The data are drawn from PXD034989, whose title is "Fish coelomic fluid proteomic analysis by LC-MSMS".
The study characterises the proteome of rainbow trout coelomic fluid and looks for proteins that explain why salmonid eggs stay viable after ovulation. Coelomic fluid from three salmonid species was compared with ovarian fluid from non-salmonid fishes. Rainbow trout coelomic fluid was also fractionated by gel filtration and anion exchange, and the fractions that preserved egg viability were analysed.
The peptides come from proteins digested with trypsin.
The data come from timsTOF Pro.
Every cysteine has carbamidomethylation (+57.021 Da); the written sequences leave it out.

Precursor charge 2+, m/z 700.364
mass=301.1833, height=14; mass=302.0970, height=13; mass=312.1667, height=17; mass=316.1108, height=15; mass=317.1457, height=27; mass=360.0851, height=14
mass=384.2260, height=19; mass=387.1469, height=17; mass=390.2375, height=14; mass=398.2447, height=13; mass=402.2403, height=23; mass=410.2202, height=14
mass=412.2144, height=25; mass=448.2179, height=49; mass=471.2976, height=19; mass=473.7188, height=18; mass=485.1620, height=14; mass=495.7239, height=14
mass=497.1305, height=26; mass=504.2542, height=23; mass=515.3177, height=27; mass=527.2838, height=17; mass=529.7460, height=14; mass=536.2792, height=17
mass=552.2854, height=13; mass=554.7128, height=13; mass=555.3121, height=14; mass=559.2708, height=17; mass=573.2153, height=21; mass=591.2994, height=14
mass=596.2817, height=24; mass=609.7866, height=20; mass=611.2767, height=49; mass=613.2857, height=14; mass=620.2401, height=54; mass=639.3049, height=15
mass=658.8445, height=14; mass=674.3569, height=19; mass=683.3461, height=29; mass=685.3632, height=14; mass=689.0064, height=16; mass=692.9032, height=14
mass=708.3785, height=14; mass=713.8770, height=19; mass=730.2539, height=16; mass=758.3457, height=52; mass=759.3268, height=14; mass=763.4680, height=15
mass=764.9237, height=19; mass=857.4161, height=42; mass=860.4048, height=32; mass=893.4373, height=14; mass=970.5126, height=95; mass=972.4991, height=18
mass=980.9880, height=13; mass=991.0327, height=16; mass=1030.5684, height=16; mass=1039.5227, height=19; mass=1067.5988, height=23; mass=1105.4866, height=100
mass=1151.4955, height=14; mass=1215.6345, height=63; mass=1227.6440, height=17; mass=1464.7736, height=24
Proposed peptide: TASGLIVFYWDK
Probability correct: 0.99
Other candidates: none found
Modified residues: none; Matched intensity: 25%; Bonds covered: 7 of 11; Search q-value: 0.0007
Assigned peaks:
m/z 970.5126: y7
m/z 758.3457: y5
m/z 448.2179: y3
m/z 611.2767: y4
m/z 857.4161: y6
m/z 317.1457: b4
m/z 412.2144: b5-H2O
m/z 596.2817: VFYW internal
m/z 1227.6440: y10